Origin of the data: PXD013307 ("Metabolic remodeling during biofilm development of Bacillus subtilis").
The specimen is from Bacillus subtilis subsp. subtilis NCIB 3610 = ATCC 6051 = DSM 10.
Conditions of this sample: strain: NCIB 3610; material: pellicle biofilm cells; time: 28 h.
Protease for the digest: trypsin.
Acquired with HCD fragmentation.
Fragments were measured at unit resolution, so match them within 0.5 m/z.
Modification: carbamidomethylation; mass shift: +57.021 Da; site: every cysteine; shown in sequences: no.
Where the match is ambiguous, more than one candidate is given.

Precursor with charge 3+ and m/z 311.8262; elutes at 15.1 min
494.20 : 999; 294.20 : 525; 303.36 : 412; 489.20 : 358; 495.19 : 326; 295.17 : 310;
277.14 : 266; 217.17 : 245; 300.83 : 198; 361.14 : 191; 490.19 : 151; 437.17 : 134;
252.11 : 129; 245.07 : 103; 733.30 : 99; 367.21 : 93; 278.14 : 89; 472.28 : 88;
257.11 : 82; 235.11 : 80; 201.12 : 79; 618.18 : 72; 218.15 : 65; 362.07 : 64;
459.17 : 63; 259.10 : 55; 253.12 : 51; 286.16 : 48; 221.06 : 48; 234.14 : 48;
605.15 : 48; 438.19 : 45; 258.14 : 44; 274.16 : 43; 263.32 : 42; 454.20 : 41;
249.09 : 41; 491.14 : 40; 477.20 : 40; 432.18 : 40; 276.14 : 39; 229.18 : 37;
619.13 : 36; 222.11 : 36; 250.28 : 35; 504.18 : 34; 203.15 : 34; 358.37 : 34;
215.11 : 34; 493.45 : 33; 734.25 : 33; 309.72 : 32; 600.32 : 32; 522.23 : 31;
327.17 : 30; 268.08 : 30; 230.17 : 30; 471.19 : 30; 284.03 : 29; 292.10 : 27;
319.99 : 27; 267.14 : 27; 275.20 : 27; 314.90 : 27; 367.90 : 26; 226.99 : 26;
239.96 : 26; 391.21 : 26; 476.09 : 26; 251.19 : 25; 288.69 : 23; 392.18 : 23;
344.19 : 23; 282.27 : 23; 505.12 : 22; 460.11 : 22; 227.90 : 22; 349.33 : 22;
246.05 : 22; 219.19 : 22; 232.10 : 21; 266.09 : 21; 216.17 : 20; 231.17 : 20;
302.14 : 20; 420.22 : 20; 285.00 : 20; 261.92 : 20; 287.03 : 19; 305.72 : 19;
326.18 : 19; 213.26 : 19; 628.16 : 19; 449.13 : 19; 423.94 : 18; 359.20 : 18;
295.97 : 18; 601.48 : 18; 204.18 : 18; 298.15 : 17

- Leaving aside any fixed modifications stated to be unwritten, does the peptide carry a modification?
  No.

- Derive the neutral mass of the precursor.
  The calculation (m/z − 1.00728) × 3 returns 932.457 Da.

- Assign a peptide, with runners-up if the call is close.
  1. SLDEGERK - 99%

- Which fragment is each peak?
  303.36,y2+
489.20,y4+
300.83,y5-H2O++
490.19,y4+ isotope
252.11,b5++
245.07,y4++
733.30,y6+
367.21,y6++
201.12,b2+
432.18,y3+
734.25,y6+ isotope

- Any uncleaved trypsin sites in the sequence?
  Yes, 1: after R7.

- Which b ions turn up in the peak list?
  b2 and b5.

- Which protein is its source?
  Arginase (rocF, P39138), residues 174 to 181.

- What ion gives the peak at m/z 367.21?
  mz=367.21; ion=y6++; description=the last 6 residues (DEGERK), charge 2+